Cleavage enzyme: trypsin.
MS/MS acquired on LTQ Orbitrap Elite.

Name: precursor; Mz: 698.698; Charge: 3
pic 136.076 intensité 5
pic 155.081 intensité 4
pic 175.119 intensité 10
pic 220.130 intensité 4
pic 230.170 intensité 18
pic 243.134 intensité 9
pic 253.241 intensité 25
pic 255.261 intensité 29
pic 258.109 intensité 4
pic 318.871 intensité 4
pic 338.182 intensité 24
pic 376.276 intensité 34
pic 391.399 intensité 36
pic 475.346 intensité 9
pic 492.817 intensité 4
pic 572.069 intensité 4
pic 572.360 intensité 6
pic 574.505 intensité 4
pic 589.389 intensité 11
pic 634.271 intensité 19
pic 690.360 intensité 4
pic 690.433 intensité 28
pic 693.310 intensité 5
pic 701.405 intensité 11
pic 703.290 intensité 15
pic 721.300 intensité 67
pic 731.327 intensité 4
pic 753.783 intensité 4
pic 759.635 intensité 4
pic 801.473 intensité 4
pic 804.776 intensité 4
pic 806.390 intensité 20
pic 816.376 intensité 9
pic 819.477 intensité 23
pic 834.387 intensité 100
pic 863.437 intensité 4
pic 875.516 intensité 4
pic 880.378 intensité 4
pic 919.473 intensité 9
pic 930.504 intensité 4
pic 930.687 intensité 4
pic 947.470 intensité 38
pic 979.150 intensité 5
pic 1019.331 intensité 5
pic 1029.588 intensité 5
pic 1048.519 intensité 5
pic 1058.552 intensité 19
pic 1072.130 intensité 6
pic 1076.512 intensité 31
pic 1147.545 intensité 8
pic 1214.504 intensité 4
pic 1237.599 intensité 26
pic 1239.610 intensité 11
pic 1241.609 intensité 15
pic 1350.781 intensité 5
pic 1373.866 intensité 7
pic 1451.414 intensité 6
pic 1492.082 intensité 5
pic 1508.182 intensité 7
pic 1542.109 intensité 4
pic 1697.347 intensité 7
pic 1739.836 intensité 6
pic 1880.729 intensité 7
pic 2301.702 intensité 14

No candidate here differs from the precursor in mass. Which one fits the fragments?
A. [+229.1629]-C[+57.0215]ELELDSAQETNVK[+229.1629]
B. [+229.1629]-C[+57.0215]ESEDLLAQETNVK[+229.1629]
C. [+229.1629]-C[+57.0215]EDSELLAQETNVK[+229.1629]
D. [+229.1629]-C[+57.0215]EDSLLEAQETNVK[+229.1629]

Option D. Matched b and y fragment ions: 7 for A, 7 for B, 9 for C and 11 for D.

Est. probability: 99%
What each peak is: 834.387 = b_5 | 721.300 = b_4 | 947.470 = b_6 | 376.276 = y_1 | 1076.512 = b_7 | 690.433 = y_4 | 819.477 = y_5 | 806.390 = a_5 | 634.271 = b_3 | 230.170 = tag ion | 703.290 = b_4-H2O | 589.389 = y_3 | 243.134 = int. LE | 475.346 = y_2 | 919.473 = a_6 | 816.376 = b_5-H2O | 1147.545 = b_8 | 572.360 = y_3-NH3 | 1048.519 = a_7 | 693.310 = a_4 | 930.504 = y_6-NH3 | 801.473 = y_5-H2O | 258.109 = int. QE